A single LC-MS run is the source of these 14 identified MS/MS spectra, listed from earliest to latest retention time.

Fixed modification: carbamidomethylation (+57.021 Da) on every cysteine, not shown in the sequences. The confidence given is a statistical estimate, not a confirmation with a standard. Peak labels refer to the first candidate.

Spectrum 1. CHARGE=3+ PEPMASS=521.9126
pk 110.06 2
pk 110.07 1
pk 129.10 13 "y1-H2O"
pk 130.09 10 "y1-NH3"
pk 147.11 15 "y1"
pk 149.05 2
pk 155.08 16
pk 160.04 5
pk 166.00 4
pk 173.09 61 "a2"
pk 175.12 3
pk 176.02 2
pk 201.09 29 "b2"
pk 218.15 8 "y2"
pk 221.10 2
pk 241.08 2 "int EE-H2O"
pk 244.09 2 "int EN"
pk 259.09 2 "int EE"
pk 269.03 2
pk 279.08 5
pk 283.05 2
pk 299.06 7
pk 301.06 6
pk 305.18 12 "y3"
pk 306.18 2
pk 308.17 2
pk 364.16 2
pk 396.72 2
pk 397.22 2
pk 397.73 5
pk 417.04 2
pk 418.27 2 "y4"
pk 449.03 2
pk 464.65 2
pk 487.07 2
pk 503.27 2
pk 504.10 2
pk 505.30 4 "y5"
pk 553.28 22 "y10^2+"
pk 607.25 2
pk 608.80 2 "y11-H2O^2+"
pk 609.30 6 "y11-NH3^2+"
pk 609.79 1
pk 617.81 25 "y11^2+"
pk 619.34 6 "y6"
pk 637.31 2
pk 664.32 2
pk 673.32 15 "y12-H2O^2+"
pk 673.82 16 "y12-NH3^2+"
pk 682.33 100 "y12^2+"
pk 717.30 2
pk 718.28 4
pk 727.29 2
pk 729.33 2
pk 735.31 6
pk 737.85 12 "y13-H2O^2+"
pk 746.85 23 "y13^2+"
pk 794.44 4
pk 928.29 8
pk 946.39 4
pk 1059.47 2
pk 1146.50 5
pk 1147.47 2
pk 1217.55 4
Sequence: AEEENRSENSLSAK
Conf.: confident, 99%
Elemental formula: C61H102N20O28
Matched intensity: 74%
Taxon: Mus musculus
Stretches of unproven order: N5-E8

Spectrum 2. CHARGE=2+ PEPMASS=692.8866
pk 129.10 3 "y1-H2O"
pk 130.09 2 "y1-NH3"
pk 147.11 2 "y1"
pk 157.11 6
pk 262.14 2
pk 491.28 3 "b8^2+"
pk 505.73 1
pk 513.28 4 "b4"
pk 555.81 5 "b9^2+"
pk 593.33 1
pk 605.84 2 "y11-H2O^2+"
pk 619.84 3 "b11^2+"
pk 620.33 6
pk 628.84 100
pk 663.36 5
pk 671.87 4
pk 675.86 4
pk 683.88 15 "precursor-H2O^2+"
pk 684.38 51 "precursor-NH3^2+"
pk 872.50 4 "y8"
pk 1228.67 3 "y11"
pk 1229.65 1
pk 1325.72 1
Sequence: RQVEIAQREGAK
Conf.: fairly confident, 90%
Elemental formula: C57H101N21O19
Matched intensity: 42%
Taxon: Mus musculus
Stretches of unproven order: Q2-E4, I5-R8, G10-A11

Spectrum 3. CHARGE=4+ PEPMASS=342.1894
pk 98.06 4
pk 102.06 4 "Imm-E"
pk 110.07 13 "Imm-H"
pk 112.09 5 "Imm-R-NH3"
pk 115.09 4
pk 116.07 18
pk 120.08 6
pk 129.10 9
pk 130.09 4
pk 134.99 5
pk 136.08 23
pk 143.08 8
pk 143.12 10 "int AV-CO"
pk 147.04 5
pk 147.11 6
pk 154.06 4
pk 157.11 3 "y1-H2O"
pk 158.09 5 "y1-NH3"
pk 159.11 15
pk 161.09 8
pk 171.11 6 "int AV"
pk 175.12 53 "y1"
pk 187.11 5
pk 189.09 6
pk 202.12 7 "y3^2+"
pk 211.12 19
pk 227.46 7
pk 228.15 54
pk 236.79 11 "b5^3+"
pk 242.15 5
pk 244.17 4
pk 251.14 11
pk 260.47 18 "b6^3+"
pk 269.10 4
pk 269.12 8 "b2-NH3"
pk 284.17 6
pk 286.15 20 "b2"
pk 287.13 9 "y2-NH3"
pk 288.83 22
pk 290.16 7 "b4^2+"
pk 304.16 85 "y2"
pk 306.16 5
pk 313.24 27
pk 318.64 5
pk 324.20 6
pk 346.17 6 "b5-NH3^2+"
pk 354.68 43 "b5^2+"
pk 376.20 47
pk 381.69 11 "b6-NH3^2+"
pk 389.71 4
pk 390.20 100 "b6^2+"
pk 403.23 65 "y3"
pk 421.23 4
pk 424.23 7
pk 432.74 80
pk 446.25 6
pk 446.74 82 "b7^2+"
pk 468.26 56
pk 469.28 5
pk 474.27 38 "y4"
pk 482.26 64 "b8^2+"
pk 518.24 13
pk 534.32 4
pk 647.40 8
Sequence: REHREALAVER
Conf.: confident, 99%
Elemental formula: C56H96N22O18
Matched intensity: 56%
Taxon: Mus musculus
Stretches of unproven order: R1-E2, H3-R4

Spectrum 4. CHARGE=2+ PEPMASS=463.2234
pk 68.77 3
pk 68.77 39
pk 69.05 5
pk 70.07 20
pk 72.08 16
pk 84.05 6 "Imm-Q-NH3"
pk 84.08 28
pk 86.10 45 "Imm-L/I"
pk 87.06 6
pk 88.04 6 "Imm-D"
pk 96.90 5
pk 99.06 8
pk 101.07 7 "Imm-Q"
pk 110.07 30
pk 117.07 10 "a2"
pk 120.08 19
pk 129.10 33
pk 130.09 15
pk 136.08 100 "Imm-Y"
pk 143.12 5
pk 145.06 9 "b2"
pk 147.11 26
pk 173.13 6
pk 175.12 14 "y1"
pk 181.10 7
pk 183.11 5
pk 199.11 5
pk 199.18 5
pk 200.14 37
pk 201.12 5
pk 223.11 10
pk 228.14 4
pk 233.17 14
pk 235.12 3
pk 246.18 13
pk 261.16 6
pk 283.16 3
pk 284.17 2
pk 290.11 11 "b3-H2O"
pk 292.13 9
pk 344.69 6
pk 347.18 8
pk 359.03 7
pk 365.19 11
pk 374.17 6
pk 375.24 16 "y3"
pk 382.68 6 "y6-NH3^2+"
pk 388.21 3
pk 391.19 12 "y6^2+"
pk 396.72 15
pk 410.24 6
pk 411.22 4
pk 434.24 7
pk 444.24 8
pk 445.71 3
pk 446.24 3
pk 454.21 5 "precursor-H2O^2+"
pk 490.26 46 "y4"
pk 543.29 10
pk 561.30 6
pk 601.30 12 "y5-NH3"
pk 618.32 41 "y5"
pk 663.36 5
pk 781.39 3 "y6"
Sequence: GSYQDSLR
Conf.: confident, 99%
Elemental formula: C38H60N12O15
Matched intensity: 41%
Taxon: Mus musculus
Stretches of unproven order: G1-S2, S6-L7

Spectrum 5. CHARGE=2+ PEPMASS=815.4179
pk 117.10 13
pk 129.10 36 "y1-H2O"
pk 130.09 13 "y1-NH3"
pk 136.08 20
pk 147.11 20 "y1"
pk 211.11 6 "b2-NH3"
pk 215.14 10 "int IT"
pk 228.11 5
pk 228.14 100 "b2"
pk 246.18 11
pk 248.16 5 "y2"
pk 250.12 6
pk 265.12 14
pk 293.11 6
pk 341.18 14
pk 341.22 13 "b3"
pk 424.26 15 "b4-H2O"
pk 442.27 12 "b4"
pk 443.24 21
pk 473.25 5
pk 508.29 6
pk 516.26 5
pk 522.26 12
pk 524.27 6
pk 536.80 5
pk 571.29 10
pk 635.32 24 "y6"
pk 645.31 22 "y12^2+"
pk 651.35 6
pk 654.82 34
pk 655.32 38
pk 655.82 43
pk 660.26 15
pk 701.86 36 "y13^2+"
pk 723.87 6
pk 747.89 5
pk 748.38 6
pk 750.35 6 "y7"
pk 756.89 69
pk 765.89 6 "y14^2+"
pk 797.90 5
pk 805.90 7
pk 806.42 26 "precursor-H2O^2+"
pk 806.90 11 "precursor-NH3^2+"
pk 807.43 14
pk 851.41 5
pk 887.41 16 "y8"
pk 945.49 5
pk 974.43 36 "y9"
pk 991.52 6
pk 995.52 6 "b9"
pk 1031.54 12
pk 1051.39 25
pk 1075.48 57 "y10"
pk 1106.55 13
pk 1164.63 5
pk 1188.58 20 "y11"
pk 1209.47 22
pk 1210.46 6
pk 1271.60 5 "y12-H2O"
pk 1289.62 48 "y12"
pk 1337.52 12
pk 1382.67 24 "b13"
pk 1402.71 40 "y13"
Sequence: VQITLTSHDCGGLTK
Conf.: confident, 99%
Elemental formula: C68H116N20O24S
Matched intensity: 54%
Taxon: Mus musculus
Stretches of unproven order: C10-L13

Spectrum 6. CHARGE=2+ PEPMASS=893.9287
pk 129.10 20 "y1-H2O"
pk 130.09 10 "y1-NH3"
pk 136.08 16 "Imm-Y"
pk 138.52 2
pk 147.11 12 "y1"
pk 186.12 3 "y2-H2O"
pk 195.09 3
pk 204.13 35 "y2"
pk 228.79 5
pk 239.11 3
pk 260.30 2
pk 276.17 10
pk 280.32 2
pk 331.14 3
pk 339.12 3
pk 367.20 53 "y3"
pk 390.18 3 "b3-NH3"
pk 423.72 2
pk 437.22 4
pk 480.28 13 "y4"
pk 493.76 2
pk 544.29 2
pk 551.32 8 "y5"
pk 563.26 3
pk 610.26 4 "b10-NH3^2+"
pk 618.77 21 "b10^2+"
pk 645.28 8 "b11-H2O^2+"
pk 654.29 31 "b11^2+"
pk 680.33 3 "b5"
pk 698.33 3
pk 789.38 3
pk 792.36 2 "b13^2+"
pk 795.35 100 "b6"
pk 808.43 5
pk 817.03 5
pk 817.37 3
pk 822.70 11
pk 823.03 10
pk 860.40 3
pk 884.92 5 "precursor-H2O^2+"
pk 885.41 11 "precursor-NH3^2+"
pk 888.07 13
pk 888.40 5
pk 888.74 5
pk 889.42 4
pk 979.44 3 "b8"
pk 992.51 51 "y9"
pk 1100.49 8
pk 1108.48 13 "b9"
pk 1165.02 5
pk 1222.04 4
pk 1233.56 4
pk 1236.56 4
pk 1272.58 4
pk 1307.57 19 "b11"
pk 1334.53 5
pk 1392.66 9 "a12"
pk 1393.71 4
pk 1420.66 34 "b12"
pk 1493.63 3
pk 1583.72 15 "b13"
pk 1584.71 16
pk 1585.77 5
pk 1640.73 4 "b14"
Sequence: SYRLCDPSEQALYGK
Conf.: confident, 99%
Elemental formula: C77H119N21O26S
Matched intensity: 74%
Taxon: Mus musculus
Stretches of unproven order: S1-C5, P7-S8

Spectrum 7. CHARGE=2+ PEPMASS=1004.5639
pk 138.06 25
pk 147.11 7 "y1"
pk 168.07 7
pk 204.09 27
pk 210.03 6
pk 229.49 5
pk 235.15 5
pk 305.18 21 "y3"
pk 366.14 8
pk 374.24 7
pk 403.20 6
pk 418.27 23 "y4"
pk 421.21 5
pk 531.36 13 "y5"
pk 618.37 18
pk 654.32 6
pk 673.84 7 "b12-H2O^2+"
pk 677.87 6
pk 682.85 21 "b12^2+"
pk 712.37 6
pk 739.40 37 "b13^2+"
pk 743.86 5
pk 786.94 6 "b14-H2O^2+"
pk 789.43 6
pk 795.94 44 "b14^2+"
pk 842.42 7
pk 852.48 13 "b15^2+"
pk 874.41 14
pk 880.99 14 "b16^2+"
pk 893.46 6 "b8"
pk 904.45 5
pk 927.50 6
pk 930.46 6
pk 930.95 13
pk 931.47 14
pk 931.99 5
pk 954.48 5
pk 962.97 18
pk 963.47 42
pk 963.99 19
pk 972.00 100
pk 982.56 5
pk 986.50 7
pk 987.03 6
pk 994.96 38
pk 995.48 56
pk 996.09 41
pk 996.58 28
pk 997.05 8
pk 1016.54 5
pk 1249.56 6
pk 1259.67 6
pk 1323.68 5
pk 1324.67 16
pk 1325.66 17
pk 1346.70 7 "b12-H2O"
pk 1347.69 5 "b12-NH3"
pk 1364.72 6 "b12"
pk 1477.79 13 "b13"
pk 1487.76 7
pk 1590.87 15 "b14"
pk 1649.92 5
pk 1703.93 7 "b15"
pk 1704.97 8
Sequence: EAGTQLHRQTELLLLGTK
Conf.: fairly confident, 90%
Elemental formula: C87H150N26O28
Matched intensity: 29%
Taxon: Mus musculus
Stretches of unproven order: E1-R8, Q9-L12

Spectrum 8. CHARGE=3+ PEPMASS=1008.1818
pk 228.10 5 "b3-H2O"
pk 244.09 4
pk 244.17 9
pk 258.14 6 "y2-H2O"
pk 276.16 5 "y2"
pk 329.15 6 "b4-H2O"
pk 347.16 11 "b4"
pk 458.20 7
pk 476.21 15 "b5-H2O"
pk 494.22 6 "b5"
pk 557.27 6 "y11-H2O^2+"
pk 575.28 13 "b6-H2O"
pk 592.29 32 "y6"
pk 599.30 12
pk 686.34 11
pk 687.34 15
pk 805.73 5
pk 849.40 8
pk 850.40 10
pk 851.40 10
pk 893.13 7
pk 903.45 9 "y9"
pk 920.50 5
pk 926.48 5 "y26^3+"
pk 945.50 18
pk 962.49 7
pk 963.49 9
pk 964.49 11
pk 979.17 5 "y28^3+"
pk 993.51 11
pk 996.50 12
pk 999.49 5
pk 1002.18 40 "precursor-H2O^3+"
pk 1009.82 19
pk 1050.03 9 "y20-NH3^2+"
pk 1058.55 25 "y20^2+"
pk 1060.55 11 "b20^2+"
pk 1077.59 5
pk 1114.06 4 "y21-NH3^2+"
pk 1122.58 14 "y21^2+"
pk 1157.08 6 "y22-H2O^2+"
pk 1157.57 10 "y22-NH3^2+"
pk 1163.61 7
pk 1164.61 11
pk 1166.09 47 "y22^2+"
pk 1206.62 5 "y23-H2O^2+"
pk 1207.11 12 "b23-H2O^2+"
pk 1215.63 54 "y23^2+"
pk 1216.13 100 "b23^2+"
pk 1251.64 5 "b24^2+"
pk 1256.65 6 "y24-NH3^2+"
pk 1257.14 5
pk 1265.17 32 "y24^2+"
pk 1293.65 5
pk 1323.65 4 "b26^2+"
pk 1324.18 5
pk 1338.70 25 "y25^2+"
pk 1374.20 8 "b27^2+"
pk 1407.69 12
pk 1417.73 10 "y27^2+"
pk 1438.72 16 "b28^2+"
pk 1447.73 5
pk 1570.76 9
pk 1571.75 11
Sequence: STGTFVVSQPLNYRGGARVEPVDASGTEK
Conf.: fairly confident, 90%
Elemental formula: C130H208N38O45
Matched intensity: 68%
Taxon: Mus musculus
Stretches of unproven order: P10-E20, P21-D23, S25-G26

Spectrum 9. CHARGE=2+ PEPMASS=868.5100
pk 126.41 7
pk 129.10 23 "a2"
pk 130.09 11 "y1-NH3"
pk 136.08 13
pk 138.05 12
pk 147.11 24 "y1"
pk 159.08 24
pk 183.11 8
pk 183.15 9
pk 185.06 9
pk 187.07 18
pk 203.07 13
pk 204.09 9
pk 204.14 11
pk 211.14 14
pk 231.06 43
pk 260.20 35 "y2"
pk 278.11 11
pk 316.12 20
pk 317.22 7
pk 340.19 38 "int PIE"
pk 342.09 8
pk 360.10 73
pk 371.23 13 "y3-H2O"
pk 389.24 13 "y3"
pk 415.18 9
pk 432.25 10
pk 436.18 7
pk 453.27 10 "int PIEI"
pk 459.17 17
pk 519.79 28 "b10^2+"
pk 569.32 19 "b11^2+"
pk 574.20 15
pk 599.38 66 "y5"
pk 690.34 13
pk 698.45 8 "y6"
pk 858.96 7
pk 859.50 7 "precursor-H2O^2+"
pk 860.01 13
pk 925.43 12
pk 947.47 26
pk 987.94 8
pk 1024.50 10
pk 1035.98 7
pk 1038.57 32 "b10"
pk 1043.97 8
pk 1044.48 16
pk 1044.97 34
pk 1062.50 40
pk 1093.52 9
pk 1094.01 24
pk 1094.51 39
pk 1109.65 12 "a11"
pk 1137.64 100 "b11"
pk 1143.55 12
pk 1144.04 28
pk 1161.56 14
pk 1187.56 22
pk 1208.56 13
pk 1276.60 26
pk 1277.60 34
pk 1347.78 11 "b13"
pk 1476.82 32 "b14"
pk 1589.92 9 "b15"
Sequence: VGLNRVAAQEVPIEIK
Conf.: fairly confident, 90%
Elemental formula: C77H134N22O23
Matched intensity: 39%
Taxon: Mus musculus
Stretches of unproven order: V1-E10, P12-I13

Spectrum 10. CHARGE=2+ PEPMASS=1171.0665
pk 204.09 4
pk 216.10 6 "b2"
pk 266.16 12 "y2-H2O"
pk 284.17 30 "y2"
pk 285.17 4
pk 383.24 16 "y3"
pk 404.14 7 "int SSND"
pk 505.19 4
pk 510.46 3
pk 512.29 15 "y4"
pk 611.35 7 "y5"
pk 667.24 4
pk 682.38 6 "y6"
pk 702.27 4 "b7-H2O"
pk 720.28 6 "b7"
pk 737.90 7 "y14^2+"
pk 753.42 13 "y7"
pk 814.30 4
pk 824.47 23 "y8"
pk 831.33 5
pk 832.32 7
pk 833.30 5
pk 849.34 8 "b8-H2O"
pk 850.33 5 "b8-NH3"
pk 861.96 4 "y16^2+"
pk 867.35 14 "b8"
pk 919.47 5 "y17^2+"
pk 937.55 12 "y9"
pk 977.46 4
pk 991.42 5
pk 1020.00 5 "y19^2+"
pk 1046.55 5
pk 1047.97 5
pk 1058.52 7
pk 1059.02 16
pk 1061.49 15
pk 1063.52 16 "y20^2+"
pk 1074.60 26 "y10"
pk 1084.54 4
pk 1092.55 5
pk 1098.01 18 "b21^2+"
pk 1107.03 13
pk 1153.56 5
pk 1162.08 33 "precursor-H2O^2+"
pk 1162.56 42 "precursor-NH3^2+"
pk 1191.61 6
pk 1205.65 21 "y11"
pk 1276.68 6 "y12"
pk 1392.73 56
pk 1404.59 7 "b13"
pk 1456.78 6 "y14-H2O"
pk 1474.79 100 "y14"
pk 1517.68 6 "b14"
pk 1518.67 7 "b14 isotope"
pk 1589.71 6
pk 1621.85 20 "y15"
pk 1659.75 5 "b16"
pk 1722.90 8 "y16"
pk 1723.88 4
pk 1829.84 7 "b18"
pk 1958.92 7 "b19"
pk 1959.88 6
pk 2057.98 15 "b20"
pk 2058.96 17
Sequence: SQSSNDTFPTAMHIAAAVEVHK
Conf.: confident, 99%
Elemental formula: C100H157N29O34S
Matched intensity: 72%
Taxon: Mus musculus
Stretches of unproven order: S1-Q2, S4-N5, P9-T10

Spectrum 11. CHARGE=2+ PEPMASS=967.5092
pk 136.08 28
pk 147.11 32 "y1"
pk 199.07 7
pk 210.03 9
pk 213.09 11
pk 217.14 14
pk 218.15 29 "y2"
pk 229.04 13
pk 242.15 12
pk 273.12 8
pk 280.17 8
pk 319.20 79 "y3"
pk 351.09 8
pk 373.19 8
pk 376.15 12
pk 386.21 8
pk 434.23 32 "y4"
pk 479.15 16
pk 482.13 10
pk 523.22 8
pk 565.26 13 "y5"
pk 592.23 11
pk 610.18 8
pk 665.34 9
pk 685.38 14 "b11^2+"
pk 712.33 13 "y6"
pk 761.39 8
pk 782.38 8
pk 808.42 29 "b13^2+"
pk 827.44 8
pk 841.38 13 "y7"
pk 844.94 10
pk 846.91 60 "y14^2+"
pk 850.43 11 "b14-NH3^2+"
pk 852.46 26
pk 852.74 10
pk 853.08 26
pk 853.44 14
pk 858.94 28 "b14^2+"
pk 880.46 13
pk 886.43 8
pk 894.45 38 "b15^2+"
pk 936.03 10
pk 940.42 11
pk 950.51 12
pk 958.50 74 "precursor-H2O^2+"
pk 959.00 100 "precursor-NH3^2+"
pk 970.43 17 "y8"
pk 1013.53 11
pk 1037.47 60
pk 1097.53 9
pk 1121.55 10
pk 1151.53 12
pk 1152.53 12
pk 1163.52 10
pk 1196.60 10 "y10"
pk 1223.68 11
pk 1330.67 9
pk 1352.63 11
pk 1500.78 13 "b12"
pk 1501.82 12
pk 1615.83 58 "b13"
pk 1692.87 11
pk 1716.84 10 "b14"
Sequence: KIPRNELLEEFMDTAK
Conf.: confident, 99%
Elemental formula: C85H140N22O27S
Matched intensity: 55%
Taxon: Mus musculus
Stretches of unproven order: K1-I2, P3-E6

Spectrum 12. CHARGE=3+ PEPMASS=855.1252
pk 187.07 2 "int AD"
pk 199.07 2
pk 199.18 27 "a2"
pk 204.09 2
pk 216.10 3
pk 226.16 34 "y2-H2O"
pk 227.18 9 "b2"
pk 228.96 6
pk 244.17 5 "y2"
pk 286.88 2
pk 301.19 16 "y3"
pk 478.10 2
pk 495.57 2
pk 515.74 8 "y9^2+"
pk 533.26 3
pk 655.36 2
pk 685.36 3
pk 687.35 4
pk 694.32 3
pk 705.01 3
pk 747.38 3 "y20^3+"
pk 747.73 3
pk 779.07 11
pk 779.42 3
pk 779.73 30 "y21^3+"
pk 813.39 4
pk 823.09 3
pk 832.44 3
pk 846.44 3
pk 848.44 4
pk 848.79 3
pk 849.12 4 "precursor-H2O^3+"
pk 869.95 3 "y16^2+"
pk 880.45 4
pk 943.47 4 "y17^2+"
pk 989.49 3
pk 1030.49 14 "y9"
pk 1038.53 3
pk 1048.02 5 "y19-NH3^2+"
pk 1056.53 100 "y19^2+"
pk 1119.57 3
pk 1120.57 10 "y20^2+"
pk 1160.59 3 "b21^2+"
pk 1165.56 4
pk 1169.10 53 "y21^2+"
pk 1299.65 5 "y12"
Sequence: IIPKPEFPRADGIVPETWTDGPK
Conf.: fairly confident, 90%
Elemental formula: C119H183N29O34
Matched intensity: 79%
Taxon: Mus musculus
Stretches of unproven order: P5-E6, P8-D11, G12-V14, P15-D20, P22-K23

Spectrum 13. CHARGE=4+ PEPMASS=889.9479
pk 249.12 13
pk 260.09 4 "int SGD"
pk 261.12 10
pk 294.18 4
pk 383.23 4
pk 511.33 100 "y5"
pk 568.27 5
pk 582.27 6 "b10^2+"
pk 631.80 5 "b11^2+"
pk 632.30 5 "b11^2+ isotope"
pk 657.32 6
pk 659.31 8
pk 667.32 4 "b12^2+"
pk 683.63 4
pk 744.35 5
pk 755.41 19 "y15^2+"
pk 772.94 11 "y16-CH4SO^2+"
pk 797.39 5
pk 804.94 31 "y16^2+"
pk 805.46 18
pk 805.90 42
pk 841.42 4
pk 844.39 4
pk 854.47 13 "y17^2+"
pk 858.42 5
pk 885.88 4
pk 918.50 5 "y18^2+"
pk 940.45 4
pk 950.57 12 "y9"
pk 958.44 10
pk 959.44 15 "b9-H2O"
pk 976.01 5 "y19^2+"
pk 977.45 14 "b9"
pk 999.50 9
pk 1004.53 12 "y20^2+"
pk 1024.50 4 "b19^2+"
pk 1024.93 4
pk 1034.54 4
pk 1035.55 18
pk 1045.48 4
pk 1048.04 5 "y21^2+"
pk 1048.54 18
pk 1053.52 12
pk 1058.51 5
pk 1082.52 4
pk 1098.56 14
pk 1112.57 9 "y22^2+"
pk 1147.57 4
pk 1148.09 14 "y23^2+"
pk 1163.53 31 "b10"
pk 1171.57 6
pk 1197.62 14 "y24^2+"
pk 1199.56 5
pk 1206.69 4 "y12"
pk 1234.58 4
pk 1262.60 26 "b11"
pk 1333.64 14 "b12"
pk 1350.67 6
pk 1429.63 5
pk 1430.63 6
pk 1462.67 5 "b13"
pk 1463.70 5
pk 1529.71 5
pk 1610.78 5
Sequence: SYLNAHGSFWVAESGDQVVGM(+15.99)VGAQPVKDPPLGK
Conf.: fairly confident, 90%
Elemental formula: C159H242N42O49S
Matched intensity: 56%
Taxon: Mus musculus
Stretches of unproven order: S1-F9, G20-V22, G23-Q25, P26-D29, P30-K34

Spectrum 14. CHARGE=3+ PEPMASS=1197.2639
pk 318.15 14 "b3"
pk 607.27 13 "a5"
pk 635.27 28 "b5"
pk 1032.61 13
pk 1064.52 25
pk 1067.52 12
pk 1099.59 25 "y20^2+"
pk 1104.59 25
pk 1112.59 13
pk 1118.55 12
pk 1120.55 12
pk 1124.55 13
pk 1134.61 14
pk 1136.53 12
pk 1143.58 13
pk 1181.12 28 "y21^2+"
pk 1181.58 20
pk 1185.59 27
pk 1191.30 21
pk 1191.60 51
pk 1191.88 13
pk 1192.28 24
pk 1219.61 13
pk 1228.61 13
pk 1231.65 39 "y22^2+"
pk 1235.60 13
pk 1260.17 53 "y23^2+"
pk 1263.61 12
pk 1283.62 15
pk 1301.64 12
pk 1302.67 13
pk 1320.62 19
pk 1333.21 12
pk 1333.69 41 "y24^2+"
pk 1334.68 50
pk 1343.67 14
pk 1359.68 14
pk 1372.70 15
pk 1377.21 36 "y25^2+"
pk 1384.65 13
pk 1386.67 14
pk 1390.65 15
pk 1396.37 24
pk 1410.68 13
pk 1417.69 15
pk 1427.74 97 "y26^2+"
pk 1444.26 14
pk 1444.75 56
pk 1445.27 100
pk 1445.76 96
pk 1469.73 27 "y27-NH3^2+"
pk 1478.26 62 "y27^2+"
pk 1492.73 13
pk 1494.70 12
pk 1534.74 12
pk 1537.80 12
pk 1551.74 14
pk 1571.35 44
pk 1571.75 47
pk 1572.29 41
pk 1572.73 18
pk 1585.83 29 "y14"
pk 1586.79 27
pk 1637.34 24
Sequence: YGPMWTTSFGTYTNVNLASAPLLEQVMRQEGK
Conf.: fairly confident, 90%
Elemental formula: C160H245N41O49S2
Matched intensity: 30%
Taxon: Mus musculus
Stretches of unproven order: Y1-P3, M4-W5, T13-A18, S19-K32

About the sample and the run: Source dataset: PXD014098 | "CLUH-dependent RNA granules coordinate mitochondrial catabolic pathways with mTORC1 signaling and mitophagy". The sample is from Mus musculus. Conditions of this sample: material: primary hepatocytes; genotype: liver-specific Cluh knockout. Enzymatic digestion was performed using trypsin. Peptides were fragmented with HCD and the spectra were recorded on Q Exactive.